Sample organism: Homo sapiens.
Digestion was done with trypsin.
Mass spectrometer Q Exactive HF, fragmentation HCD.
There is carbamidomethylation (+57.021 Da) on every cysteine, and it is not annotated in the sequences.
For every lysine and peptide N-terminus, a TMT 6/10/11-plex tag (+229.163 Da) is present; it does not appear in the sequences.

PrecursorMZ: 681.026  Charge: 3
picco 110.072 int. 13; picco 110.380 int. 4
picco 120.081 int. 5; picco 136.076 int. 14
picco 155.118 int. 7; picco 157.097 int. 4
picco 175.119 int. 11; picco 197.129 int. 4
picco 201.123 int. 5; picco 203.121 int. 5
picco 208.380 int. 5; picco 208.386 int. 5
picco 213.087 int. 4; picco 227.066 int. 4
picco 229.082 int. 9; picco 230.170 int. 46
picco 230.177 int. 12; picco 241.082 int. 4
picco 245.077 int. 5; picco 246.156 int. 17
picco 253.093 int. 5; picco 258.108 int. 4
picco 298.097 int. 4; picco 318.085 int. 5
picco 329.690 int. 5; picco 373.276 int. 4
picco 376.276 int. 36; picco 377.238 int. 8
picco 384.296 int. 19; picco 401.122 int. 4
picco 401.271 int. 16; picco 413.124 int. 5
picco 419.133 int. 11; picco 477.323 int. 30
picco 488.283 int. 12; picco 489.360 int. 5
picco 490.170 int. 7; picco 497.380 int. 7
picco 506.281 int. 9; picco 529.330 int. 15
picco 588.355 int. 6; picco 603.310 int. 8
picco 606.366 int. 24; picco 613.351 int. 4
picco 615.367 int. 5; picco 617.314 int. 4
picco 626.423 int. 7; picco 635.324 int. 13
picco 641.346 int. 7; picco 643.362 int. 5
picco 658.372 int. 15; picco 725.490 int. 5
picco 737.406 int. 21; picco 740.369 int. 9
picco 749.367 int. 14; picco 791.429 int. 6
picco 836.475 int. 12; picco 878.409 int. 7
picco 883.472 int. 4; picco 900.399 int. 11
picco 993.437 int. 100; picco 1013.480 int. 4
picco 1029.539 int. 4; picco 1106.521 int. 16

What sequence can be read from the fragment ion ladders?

For the precursor at m/z 681.026 in charge state 3+, the neutral mass is 2040.056 Da.

y ions: C-terminus first, starting mass water plus a proton (19.018):
y1 376.276: +357.258 = K(+229.16)
y2 477.323: +101.047 = T
y3 606.366: +129.043 = E
y4 737.406: +131.040 = M
y5 836.475: +99.069 = V
From the last y ion to the whole peptide (MH+): 1204.59 = a gap, not read here

Take a proton (1.007) as the start and read the b series from the N-terminus:
b1 377.238: +376.231 = F with the terminal +229.16
b2 506.281: +129.043 = E
b3 635.324: +129.043 = E
b4 749.367: +114.043 = N
b5 878.409: +129.042 = E
b6 993.437: +115.028 = D
b7 1106.521: +113.084 = L/I

Given the precursor mass, the b ion at 1106.521 and the y ion at 836.475 break bonds that are 99.07 apart: V

matched_peptide = FEENEDIVVMETK; calculated_mass = 2040.049 Da. These steps cannot tell L from I.

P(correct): 99%
Assignments: 120.08 [imm(F)], 227.07 [int ED-H2O], 230.17 [intact tag], 245.08 [int ED], 376.28 [y1], 377.24 [b1], 477.32 [y2], 506.28 [b2], 588.36 [y3-H2O], 606.37 [y3], 617.31 [b3-H2O], 635.32 [b3], 737.41 [y4], 749.37 [b4], 836.48 [y5], 878.41 [b5], 993.44 [b6], 1106.52 [b7]